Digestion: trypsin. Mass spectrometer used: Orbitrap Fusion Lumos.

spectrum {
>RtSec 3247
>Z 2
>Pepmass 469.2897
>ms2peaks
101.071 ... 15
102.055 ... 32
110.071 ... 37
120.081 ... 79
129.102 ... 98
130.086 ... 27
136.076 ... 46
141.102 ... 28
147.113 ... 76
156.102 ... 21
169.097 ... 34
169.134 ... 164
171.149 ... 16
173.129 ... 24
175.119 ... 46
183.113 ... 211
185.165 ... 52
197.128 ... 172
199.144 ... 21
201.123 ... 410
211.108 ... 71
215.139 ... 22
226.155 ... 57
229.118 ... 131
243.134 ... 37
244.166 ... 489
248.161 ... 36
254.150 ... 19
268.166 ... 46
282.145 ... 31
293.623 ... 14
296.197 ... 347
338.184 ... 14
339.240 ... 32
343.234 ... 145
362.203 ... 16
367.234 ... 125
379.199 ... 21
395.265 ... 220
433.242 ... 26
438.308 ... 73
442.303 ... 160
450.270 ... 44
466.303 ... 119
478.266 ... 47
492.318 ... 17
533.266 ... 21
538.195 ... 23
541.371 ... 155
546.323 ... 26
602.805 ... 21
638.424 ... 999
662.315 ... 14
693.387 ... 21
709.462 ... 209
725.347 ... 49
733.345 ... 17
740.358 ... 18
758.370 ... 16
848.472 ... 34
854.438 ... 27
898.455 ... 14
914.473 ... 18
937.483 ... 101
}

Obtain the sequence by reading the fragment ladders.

With a charge of 2+, the precursor at m/z 469.2897 amounts to 936.565 Da as a neutral molecule.

y series, read from the C-terminus, starting from water plus a proton (19.018):
y1 147.113: +128.095 = K
y2 244.166: +97.053 = P
y3 343.234: +99.068 = V
y4 442.303: +99.069 = V
y5 541.371: +99.068 = V
y6 638.424: +97.053 = P
y7 709.462: +71.038 = A
What is left from the last y ion to MH+: 228.11 = a gap (could be D + L/I, or E + V, or M + P, in either order)

That gives <228.11>APVVVPK; these steps do not settle the rest.

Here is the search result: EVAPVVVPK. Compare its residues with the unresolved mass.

EV accounts for the 228.11 gap (calc. 228.111).
Calculated mass 936.564 Da; observed 936.565 Da.

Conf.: almost certain, 99%
Ion assignments: 147.113: y1, 244.166: y2, 343.234: y3, 442.303: y4, 541.371: y5, 638.424: y6, 709.462: y7, 229.118: b2, 129.102: y1-H2O, 130.086: y1-NH3, 226.155: y2-H2O, 211.108: b2-H2O, 282.145: b3-H2O, 379.199: b4-H2O, 478.266: b5-H2O, 102.055: a1, 201.123: a2, 141.102: internal AP-CO, 169.097: internal AP, 169.134: internal PV-CO, 171.149: internal VV-CO, 197.128: internal PV, 199.144: internal VV, 268.166: internal VAP, 296.197: internal PVV, 367.234: internal VAPV, 395.265: internal PVVV, 492.318: internal PVVVP